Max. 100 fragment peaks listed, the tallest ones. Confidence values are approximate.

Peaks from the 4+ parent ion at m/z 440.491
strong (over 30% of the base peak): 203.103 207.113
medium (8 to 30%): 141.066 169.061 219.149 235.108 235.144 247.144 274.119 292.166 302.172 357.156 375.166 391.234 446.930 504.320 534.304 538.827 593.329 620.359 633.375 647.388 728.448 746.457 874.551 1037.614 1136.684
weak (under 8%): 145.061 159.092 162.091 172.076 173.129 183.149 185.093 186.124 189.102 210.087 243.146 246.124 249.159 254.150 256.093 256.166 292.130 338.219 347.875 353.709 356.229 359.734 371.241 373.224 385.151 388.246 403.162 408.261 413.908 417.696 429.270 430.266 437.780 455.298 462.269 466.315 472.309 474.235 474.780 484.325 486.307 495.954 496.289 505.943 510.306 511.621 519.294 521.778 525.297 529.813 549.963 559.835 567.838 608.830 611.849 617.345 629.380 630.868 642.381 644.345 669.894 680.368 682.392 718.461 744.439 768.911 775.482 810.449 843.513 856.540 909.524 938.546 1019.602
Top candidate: EGSFVYKGGKIYKVPS
How sure: 99%
Runners-up: n/a
Modified residues: none | Formula: C83H127N19O23 | Share of listed intensity explained: 38% | Cleavages seen: 10 of 15 | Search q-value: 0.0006 | Residues whose order the peaks leave open: E1-S3, G8-K10, P15-S16
Peak identities:
203.103	y2
302.172	y3
430.266	y4
593.329	y5
353.709	y6++
474.780	y9++
538.827	y10++
620.359	y11++
413.908	y11+++
669.894	y12++
446.930	y12+++
495.954	y13+++
185.093	y2-H2O
611.849	y11-NH3++
169.061	b2-H2O
256.093	b3-H2O
403.162	b4-H2O
243.146	internal KGG
274.119	internal GSF-H2O
292.130	internal GSF
356.229	internal GGKI
371.241	internal KGGK
391.234	internal VYK
462.269	internal GKIY
504.320	internal IYKV

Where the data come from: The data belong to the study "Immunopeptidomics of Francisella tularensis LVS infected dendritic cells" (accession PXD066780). Keep in mind that nobody digested this sample with a protease before measuring it. Instrument | Q Exactive.